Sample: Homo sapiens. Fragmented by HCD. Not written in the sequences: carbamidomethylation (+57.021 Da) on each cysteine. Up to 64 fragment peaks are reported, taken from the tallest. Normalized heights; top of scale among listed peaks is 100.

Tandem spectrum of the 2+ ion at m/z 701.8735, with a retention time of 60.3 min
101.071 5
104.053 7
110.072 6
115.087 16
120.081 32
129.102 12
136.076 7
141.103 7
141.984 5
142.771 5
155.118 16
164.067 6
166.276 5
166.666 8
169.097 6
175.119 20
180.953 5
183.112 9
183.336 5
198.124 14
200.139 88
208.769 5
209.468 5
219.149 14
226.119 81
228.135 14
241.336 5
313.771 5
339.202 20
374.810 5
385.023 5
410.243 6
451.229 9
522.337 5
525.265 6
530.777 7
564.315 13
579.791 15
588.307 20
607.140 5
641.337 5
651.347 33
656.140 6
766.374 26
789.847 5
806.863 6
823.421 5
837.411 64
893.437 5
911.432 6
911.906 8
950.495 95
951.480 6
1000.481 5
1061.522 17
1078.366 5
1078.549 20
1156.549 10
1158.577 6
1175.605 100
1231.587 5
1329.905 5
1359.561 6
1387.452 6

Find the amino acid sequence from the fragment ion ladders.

The precursor ion (m/z 701.8735, charge 2+) has a neutral mass of 1401.732 Da.

Here is the y series, read from the C-terminus and starting from water plus a proton (19.018):
y1 175.119: +156.101 = R
y3 451.229: +276.110 = perhaps E + F (order unknown)
y4 564.315: +113.086 = L/I
y5 651.347: +87.032 = S
y6 766.374: +115.027 = D
y7 837.411: +71.037 = A
y8 950.495: +113.084 = L/I
y9 1078.549: +128.054 = Q
y10 1175.605: +97.056 = P
The whole peptide (MH+) lies 227.13 above the last y ion, matching perhaps A + R, or L/I + N, or Q + V (order unknown)

What the steps support is [gap 227.13]PQLADSL[gap 276.110]R; they leave the rest open. Each L may be isoleucine.

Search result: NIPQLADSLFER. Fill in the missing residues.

The gap of 227.13 is NI, calculated 227.127.
The gap of 276.110 is FE, calculated 276.111.
Calculated mass 1401.725 Da; observed 1401.732 Da.

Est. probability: 0.99
Interpreted peaks:
| m/z | ion |
|---|---|
| 101.071 | Imm-Q |
| 120.081 | Imm-F |
| 175.119 | y1 |
| 198.124 | internal PQ-CO |
| 200.139 | a2 |
| 226.119 | internal PQ |
| 228.135 | b2 |
| 339.202 | internal IPQ |
| 410.243 | internal PQLA |
| 451.229 | y3 |
| 525.265 | internal PQLAD |
| 530.777 | y9-H2O^2 |
| 564.315 | y4 |
| 579.791 | y10-NH3^2 |
| 588.307 | y10^2 |
| 651.347 | y5 |
| 766.374 | y6 |
| 837.411 | y7 |
| 950.495 | y8 |
| 1061.522 | y9-NH3 |
| 1078.549 | y9 |
| 1158.577 | y10-NH3 |
| 1175.605 | y10 |